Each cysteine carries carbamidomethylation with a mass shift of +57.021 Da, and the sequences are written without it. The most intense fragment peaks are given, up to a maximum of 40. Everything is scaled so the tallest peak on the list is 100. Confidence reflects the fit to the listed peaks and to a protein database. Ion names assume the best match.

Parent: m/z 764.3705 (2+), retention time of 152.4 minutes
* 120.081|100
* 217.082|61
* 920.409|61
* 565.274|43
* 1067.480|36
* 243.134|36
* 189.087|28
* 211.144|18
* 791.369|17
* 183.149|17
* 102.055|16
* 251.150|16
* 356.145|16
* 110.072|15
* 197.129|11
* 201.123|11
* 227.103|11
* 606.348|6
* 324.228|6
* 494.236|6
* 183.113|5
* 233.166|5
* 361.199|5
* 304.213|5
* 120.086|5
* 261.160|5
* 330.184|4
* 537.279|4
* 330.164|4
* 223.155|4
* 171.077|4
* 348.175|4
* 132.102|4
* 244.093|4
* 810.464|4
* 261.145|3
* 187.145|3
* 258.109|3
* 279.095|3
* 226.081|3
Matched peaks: 120.081: F immonium, 217.082: int. SE, 920.409: b8, 565.274: b5, 1067.480: b9, 243.134: y2-H2O, 189.087: int. SE-CO, 791.369: b7, 102.055: E immonium, 251.150: b2, 356.145: int. PEE, 110.072: H immonium, 201.123: int. IS, 227.103: int. PE, 494.236: b4, 183.113: int. IS-H2O, 233.166: int. FI-CO, 361.199: b3-H2O, 261.160: int. FI, 537.279: a5, 330.164: y3-H2O, 223.155: a2, 348.175: y3, 132.102: y1, 244.093: int. QD, 261.145: y2
Potential peptides: {"HIQDAPEEFISEL": 0.99}
Modified residues: none; Elemental formula: C68H102N16O24; Error: +0.8 ppm; Share of listed intensity explained: 85%; Backbone bonds with an ion: 9 of 12; Species: Homo sapiens; Observed mass: 1526.726 Da; Termini: one end was not made by the enzyme; Order taken from the database: H1-I2, Q3-D4, P6-E7

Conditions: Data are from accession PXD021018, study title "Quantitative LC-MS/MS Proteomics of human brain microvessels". The sample is from Homo sapiens. Label-free quantitative proteomics of microvessels isolated from human brain samples to measure drug-metabolizing enzymes, transporters and other proteins for use in physiologically based pharmacokinetic models. The samples are individual donor brains. Conditions of this sample: material: brain microvessels; extract: tryptic peptides (FASP). Protein cleavage by trypsin. Acquisition: HCD on Q Exactive HF.